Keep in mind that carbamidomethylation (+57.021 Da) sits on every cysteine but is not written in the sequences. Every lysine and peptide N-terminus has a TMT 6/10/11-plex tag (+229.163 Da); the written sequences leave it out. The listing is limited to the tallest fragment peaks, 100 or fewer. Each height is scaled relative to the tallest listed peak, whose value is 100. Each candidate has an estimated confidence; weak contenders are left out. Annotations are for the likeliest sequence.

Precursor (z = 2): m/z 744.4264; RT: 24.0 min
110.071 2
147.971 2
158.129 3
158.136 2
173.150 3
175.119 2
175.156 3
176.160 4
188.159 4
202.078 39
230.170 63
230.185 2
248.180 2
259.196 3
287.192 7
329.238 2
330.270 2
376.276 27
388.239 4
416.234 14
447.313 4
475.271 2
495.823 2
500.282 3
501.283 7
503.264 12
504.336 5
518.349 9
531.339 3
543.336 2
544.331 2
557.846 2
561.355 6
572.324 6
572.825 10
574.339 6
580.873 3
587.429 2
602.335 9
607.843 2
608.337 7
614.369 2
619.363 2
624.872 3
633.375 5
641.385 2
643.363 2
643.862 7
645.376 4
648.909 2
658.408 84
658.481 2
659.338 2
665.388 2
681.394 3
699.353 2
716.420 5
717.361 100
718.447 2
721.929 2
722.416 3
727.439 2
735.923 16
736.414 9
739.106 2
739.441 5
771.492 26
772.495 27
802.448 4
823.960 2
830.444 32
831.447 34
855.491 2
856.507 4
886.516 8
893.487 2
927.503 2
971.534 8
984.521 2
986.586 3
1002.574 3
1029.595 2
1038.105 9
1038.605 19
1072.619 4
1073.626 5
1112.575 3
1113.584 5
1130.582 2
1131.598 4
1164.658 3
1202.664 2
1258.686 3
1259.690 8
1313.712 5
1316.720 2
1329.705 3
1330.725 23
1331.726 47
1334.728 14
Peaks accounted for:
376.276,y1 +K
504.336,y2 +Q
561.355,y3 +G
658.408,y4 +P
771.492,y5 +I
886.516,y6 +D
1072.619,y8 +SV
287.192,b1 +G
416.234,b2 +E
503.264,b3 +S
602.335,b4 +V
717.361,b5 +D
830.444,b6 +I
927.503,b7 +P
984.521,b8 +G
1112.575,b9 +Q
544.331,y3-17
641.385,y4-17
699.353,b5-18
259.196,a1
388.239,a2
475.271,a3
574.339,a4
802.448,a6
230.170,cleaved tag
831.447,b6 isotope
1073.626,y8 isotope
Peptide matches:
1. GESVDIPGQK: 0.99
PTMs: only the fixed ones
Share of listed intensity explained: 53%
Bonds covered: 9 of 9
Measured neutral mass: 1486.838 Da
Order not shown by the fragments: none

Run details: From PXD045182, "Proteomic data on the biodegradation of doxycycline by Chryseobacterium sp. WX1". Sample species: Chryseobacterium sp. P567. Digestion of the proteins employed trypsin. Mass spectrometer Orbitrap Exploris 480, fragmentation HCD.